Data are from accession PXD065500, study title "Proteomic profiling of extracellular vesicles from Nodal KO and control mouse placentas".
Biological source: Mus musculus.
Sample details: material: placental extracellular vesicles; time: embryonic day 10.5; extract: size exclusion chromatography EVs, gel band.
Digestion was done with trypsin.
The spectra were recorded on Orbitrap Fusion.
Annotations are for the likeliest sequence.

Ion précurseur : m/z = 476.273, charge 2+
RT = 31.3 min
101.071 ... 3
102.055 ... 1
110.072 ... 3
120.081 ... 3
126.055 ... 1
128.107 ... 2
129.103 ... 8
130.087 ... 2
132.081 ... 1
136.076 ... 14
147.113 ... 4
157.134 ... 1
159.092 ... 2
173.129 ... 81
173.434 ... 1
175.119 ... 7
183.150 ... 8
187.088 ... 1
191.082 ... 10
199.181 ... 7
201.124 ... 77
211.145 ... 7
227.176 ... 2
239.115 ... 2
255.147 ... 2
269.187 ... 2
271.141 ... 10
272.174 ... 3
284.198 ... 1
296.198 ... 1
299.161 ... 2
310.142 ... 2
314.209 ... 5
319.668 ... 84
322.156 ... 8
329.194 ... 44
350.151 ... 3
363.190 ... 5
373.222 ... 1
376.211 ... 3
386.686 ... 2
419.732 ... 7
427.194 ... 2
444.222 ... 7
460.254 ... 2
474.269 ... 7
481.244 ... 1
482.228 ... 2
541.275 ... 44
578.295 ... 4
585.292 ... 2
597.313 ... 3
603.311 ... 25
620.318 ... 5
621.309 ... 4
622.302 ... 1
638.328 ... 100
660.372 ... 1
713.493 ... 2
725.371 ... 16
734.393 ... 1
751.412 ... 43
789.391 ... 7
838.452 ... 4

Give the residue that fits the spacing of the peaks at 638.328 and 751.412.
The match is leucine or isoleucine (L/I): gap 113.084, residue mass 113.084.

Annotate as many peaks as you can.
* 175.119 = y1
* 638.328 = y5
* 319.668 = y5++
* 751.412 = y6
* 376.211 = y6++
* 838.452 = y7
* 419.732 = y7++
* 201.124 = b2
* 314.209 = b3
* 620.318 = y5-H2O
* 621.309 = y5-NH3
* 734.393 = y6-NH3
* 296.198 = b3-H2O
* 173.129 = a2
* 136.076 = imm. Y
* 622.302 = y5-NH3 isotope

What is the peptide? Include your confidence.
LSIYGRSR
Estimated probability: 95%

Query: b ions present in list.
b2 and b3.

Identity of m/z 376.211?
m/z 376.211 is labelled y6++, which refers to the last 6 residues (IYGRSR), charge 2+.

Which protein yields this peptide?
AMP deaminase 2 (Ampd2, Q9DBT5), residues 487 to 494.